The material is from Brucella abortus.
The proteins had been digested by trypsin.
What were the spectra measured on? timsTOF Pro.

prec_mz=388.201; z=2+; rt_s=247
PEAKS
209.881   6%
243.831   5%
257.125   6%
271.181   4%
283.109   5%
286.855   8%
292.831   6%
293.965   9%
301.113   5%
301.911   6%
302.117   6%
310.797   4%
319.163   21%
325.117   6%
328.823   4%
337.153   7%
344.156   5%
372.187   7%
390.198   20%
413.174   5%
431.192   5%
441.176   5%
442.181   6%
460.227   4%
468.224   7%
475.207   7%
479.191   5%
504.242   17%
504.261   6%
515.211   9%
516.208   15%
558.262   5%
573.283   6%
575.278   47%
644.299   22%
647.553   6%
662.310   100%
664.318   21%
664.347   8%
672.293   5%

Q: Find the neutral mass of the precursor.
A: The value is 774.387 Da, the product of (m/z − 1.00728) and 2.

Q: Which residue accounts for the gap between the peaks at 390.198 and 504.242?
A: The residue matching the gap of 114.044 is asparagine (N), residue mass 114.043.

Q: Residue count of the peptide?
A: 8 amino acid residues.

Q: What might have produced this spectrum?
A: LSANADGK - firm, 99%

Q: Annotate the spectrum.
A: {"y3": 319.163, "y4": 390.198, "y5": 504.242, "y6": 575.278, "y7": 662.310, "y4-H2O": 372.187, "y7-H2O": 644.299, "ANA internal": 257.125, "NAD internal": 301.113, "SANA internal": 344.156}

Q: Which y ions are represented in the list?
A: y3, y4, y5, y6 and y7.